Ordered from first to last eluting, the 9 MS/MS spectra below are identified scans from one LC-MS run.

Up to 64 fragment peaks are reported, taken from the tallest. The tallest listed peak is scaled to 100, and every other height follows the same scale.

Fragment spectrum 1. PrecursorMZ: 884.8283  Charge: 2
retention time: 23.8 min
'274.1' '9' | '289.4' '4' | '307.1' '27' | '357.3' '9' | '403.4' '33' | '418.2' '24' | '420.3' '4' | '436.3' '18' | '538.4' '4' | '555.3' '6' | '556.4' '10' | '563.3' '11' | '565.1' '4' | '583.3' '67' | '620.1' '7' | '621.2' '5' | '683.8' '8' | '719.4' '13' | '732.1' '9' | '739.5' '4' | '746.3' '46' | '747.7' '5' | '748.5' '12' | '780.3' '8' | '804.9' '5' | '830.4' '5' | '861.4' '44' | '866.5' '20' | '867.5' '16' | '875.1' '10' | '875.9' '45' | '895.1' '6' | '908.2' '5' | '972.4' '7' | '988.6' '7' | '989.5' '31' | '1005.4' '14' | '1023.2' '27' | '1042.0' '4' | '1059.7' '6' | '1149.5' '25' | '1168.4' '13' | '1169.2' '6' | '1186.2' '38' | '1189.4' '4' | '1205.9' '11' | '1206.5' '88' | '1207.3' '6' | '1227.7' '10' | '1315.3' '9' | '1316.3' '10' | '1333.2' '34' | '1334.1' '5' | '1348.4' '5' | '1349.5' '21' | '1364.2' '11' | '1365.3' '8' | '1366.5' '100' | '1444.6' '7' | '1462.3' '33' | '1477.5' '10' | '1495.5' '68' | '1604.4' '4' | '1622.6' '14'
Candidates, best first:
1) C[Carbamidomethyl]LEC[Carbamidomethyl]GC[Carbamidomethyl]QDYFEC[Carbamidomethyl]K: 0.99
Mass error: +3.4 ppm; Matched intensity: 84%; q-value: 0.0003
Fragment ions:
b2	274.1
y2	307.1
b3	403.4
y3-H2O	418.2
y3	436.3
b4	563.3
y4-H2O	565.1
y4	583.3
b5	620.1
y10++	683.8
y5	746.3
y11++	748.5
b6	780.3
y12++	804.9
y6	861.4
p-H2O++	875.9
b7	908.2
y7-NH3	972.4
y7	989.5
b8-H2O	1005.4
b8	1023.2
y8	1149.5
b9-H2O	1168.4
b9-H2O iso1	1169.2
b9	1186.2
y9-NH3	1189.4
y9	1206.5
y9 iso1	1207.3
b10-H2O	1315.3
b10-NH3	1316.3
b10	1333.2
b10 iso1	1334.1
y10-H2O	1348.4
y10-NH3	1349.5
y10	1366.5
b11-H2O	1444.6
b11	1462.3
y11-H2O	1477.5
y11	1495.5
b12-H2O	1604.4
b12	1622.6

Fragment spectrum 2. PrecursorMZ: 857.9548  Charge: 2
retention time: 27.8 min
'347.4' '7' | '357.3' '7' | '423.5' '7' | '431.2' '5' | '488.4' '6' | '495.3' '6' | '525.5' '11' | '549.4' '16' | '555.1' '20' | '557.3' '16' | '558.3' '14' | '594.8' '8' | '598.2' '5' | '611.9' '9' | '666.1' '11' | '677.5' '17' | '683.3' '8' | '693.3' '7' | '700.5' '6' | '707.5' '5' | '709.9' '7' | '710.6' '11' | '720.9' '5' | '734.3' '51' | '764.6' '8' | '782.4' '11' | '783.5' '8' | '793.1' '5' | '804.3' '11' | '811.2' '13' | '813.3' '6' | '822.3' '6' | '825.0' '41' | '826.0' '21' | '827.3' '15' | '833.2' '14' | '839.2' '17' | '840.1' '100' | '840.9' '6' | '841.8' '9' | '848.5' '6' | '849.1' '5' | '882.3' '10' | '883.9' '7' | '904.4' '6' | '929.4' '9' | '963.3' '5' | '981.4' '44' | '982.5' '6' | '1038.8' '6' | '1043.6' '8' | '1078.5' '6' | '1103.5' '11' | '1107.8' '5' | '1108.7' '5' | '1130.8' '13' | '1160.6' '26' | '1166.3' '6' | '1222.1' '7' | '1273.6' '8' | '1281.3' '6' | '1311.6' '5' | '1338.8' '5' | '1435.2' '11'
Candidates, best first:
1) SLQILGAQAVGQDGTEK: 0.99
Mass error: +3.1 ppm; Matched intensity: 28%; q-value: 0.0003
Fragment ions:
b5	555.1
b7	683.3
y7	734.3
b8	811.2
y8	833.2
b9	882.3
y9	904.4
b10	981.4
b10 iso1	982.5
y11	1103.5
y12	1160.6
y13	1273.6

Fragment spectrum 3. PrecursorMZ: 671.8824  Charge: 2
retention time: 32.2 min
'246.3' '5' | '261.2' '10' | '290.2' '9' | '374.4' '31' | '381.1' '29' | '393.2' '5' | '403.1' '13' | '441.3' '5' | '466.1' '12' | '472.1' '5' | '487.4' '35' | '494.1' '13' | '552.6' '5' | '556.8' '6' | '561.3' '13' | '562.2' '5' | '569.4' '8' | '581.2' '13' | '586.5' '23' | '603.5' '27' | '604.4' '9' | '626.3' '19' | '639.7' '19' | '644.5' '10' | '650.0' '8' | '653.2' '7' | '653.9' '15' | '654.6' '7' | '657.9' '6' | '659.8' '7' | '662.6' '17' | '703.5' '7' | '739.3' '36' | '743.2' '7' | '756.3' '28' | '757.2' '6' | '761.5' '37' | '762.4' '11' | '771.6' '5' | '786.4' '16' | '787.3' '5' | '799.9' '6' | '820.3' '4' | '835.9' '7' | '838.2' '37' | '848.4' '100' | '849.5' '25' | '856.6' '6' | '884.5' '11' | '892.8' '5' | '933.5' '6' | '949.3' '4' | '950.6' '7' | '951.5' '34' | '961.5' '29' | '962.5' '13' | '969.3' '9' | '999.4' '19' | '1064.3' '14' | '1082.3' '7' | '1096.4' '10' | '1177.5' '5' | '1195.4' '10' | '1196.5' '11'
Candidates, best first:
1) ETIDQGLVILNK: 0.99
Mass error: -0.1 ppm; Matched intensity: 31%; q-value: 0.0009; Organism: Acetobacterium wieringae
Fragment ions:
y2	261.2
y3	374.4
b4-H2O	441.3
y4	487.4
y5	586.5
b6-H2O	626.3
b6	644.5
b7-H2O	739.3
y7	756.3
y7 iso1	757.2
b8	856.6
y8	884.5
b9-H2O	951.5
b9	969.3
y9	999.4
b11	1196.5

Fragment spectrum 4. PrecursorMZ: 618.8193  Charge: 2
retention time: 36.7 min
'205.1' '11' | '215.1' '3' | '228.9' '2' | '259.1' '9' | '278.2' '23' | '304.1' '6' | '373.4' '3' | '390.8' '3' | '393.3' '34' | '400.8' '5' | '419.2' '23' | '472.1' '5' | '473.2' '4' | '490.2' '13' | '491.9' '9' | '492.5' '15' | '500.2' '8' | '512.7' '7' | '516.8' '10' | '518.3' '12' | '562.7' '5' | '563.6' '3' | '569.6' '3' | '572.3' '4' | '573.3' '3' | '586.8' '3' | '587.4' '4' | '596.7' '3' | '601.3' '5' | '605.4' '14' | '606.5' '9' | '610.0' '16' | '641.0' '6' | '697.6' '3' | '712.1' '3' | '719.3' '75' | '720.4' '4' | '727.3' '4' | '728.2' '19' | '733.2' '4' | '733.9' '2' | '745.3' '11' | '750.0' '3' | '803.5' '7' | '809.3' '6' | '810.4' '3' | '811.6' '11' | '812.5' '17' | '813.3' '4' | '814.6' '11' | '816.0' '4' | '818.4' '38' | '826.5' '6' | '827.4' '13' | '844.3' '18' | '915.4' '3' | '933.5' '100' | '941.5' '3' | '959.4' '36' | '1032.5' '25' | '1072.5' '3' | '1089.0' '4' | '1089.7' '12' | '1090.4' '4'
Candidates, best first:
1) FGVDVNLVDMK: 0.99
Mass error: +1.6 ppm; Matched intensity: 73%; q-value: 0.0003
Fragment ions:
b2	205.1
y2	278.2
b3	304.1
y3	393.3
b4	419.2
a5	490.2
y4	492.5
b5-H2O	500.2
y9++	516.8
b5	518.3
y5-H2O	587.4
y5	605.4
p-H2O++	610.0
y6	719.3
y6 iso1	720.4
b7-H2O	727.3
b7	745.3
y7	818.4
b8-H2O	826.5
b8-NH3	827.4
b8	844.3
y8-H2O	915.4
y8	933.5
b9-H2O	941.5
b9	959.4
y9	1032.5
y10	1089.7

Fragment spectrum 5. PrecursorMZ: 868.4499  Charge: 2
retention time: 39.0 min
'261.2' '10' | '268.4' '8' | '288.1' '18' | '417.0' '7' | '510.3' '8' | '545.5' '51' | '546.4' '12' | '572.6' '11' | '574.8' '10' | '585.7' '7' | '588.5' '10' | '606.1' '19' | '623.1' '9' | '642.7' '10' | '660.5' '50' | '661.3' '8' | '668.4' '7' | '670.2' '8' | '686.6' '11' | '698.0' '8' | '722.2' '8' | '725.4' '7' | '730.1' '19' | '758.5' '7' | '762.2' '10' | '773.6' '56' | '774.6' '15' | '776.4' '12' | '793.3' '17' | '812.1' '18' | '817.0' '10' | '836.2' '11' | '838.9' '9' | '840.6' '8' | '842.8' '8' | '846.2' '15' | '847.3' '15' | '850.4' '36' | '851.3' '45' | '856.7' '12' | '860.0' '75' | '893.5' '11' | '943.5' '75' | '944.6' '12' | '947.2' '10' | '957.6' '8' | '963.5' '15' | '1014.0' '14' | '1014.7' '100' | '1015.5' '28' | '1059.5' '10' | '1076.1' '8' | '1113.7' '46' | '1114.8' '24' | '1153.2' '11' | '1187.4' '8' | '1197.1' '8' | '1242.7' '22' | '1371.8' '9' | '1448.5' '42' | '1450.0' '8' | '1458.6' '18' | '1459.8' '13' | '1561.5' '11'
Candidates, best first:
1) NYSEEVAAVIDKEIR: 0.99
Mass error: +3.7 ppm; Matched intensity: 60%; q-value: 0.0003
Fragment ions:
b2-NH3	261.2
y2	288.1
y3	417.0
y4	545.5
y4 iso1	546.4
b5-NH3	606.1
b5	623.1
y5 or b12++	660.5
y12++	686.6
b6	722.2
y13++	730.1
y6	773.6
y6 iso1	774.6
b7-NH3	776.4
b7	793.3
b8-H2O	846.2
y8	943.5
y8 iso1	944.6
b9	963.5
y9	1014.7
y9 iso1	1015.5
b10-NH3	1059.5
y10	1113.7
y10 iso1	1114.8
y11	1242.7
y12	1371.8
b13	1448.5
y13	1458.6

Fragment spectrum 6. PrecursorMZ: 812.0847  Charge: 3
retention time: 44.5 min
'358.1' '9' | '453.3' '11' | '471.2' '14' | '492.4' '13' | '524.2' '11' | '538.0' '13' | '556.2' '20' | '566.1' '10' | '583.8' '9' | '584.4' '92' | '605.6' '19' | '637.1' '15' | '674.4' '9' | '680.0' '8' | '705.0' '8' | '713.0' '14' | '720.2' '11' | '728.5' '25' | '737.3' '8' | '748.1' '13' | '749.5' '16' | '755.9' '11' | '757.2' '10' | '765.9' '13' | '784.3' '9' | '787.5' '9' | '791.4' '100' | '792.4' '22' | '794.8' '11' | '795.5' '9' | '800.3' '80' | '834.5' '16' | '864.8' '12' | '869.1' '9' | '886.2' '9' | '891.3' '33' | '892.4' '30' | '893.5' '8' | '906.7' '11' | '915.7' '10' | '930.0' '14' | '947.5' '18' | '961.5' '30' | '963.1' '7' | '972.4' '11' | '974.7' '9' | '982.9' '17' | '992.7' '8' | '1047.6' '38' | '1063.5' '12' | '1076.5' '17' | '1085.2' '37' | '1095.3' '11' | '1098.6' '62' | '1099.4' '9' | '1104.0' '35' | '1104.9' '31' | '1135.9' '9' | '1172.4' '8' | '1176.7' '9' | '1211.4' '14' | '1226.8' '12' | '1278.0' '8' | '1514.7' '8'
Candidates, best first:
1) QVIEALLDKYANDGIGEIEDTK: 0.99
Mass error: +2.0 ppm; Matched intensity: 47%; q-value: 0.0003
Fragment ions:
y4	492.4
b5-NH3	524.2
y5	605.6
b12++	680.0
y13++	713.0
b13-H2O++	728.5
b13++	737.3
b7-H2O	749.5
b14++	765.9
y7	791.4
y7 iso1	792.4
y15++	834.5
y16++	891.3
b17-H2O++	906.7
b17++	915.7
y17++	947.5
y9	961.5
b18-H2O++	963.1
b18++	972.4
y18++	982.9
b9-H2O	992.7
y19++	1047.6
y10	1076.5
b20-H2O++	1085.2
y20-H2O++	1095.3
y20++	1104.0
y11-H2O	1172.4

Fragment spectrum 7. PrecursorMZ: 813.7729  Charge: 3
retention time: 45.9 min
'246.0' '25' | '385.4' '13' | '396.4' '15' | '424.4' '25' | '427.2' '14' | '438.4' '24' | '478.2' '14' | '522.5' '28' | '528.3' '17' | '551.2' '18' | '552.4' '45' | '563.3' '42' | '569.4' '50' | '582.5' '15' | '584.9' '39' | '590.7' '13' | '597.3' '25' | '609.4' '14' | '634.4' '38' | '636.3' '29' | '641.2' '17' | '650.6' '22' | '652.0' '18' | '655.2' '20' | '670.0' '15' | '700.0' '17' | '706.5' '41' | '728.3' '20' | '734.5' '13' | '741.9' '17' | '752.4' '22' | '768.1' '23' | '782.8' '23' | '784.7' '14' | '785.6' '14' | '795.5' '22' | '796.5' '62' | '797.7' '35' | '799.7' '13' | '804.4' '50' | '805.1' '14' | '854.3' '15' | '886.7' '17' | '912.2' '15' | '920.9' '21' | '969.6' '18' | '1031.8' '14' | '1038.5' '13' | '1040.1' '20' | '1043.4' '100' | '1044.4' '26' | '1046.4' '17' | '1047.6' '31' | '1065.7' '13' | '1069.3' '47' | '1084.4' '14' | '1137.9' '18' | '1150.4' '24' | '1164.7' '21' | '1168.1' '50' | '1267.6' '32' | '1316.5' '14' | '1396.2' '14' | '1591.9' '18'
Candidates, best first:
1) IVDGVNATLDAVVEPVQEASATLK: 0.90
Mass error: +2.6 ppm; Matched intensity: 32%; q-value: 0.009
Fragment ions:
y8++	424.4
b12++	584.9
b13++	634.4
y12++	636.3
a7	641.2
b8-H2O	752.4
b16++	796.5
y19-H2O++	969.6
b21++	1040.1
y10	1043.4
y10 iso1	1044.4
y21-H2O++	1047.6
b11	1069.3
b13	1267.6

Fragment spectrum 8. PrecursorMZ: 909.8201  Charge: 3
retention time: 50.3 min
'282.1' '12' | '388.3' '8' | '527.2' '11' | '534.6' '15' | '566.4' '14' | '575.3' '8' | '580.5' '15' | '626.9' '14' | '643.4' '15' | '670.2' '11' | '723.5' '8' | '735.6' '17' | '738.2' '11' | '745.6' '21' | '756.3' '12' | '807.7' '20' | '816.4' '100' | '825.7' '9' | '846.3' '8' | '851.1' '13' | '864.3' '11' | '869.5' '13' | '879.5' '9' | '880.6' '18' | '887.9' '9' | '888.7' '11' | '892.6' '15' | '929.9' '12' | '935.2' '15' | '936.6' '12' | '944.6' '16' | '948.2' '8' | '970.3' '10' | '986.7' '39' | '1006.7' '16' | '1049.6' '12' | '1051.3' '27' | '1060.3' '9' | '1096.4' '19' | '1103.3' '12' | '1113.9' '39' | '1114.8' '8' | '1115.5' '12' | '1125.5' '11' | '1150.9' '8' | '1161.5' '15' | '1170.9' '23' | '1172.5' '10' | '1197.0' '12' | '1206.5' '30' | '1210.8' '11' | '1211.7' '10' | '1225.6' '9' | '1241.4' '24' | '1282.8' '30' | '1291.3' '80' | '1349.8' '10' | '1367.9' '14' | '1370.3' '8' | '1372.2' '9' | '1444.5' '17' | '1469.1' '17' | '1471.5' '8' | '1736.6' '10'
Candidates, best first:
1) LEAITVEIVQNPADLDAYEAALAAVK: 0.90
Mass error: +0.2 ppm; Matched intensity: 49%; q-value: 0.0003; Organism: Acetobacterium wieringae
Fragment ions:
y4	388.3
y7	643.4
b7-H2O or b14-H2O++	738.2
b7	756.3
y16++	816.4
b8	869.5
y17++	880.6
b17-H2O++	887.9
y18++	929.9
y9	935.2
y19++	986.7
y10	1006.7
y20++	1051.3
b10	1096.4
b21++	1113.9
y22++	1150.9
b22-H2O++	1161.5
b22++	1170.9
b23-H2O++	1197.0
b23++	1206.5
b25++	1291.3

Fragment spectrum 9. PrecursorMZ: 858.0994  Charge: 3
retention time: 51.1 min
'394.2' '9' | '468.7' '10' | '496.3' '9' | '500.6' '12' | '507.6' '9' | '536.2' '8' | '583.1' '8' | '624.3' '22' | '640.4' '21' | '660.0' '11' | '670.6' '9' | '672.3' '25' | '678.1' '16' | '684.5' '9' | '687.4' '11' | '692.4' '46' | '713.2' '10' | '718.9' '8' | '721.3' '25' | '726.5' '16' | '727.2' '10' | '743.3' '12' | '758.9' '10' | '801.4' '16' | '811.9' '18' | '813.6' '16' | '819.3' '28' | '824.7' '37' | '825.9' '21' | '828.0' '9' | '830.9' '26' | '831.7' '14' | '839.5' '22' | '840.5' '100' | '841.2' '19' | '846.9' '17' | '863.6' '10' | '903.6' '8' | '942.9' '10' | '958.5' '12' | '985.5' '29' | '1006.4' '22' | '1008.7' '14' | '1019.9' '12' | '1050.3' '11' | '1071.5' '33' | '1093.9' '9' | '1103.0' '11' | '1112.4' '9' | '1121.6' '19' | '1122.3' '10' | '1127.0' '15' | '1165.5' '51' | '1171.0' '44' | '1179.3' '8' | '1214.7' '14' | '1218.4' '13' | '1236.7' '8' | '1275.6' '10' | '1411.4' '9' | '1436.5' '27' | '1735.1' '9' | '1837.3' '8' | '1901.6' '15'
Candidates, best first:
1) LTSLTSDIYELAETESFNINSPK: 0.90
Mass error: +6.7 ppm; Matched intensity: 31%; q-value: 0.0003
Fragment ions:
y11-H2O++	624.3
y6	672.3
b13++	718.9
y7-H2O	801.4
y7	819.3
b15-H2O++	824.7
y17++	985.5
y18-H2O++	1019.9
b20-H2O++	1112.4
b20++	1121.6
y20-H2O++	1127.0
b21++	1165.5
y21-NH3++ or y21-H2O++	1171.0
y21++	1179.3
b13	1436.5

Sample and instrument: Species listed for the study: Acetobacterium wieringae and Anaerotignum neopropionicum DSM 3847. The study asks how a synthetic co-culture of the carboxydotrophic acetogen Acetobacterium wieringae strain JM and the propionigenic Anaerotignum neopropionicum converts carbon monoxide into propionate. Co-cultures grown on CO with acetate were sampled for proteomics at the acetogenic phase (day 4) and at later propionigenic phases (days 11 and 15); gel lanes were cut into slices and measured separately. Proteolytic enzyme: trypsin. Setup: LTQ Orbitrap, CID. Low-resolution MS/MS; allow 0.5 m/z on fragment masses.